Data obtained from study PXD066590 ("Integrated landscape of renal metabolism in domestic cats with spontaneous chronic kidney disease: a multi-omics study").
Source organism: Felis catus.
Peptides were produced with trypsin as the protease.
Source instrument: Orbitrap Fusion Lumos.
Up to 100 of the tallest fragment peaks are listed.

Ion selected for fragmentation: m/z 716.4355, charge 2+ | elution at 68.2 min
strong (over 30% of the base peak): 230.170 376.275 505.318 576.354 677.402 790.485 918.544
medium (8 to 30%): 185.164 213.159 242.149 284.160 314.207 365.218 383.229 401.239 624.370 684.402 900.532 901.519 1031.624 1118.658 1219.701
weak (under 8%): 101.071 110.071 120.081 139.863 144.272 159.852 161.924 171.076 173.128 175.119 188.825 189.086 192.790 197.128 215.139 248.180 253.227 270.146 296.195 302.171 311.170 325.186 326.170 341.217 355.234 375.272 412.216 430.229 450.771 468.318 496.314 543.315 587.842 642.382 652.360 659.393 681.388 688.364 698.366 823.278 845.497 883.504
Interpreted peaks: 376.275: y1 +K(+229.16) | 505.318: y2 +E | 576.354: y3 +A | 677.402: y4 +T | 790.485: y5 +L | 918.544: y6 +Q | 1031.624: y7 +L | 1118.658: y8 +S | 1219.701: y9 +T | 213.159: b2 +VI | 314.207: b3 +T | 401.239: b4 +S | 642.382: b6 +LQ | 659.393: y4-H2O | 900.532: y6-H2O | 901.519: y6-NH3 | 450.771: y6-H2O 2+ | 296.195: b3-H2O | 383.229: b4-H2O | 496.314: b5-H2O | 624.370: b6-H2O | 185.164: a2 | 171.076: TS-H2O internal | 189.086: TS internal | 197.128: IT-H2O internal | 215.139: IT internal | 242.149: LQ internal | 284.160: ITS-H2O internal | 302.171: ITS internal | 355.234: LQL internal | 430.229: TSLQ internal | 101.071: immonium Q | 230.170: tag ion
Matches:
* VITSLQLTAEK(+229.16): 99%
PTMs: a TMT 6/10/11-plex tag on K11
Error: +1.2 ppm
Explained intensity: 84%
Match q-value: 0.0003
Protein: Peroxiredoxin-6 (PRDX6, A0ABI7WE97)
Organism: Felis catus
Neutral mass: 1430.856 Da
Order not fixed by the main ion series: V1-I2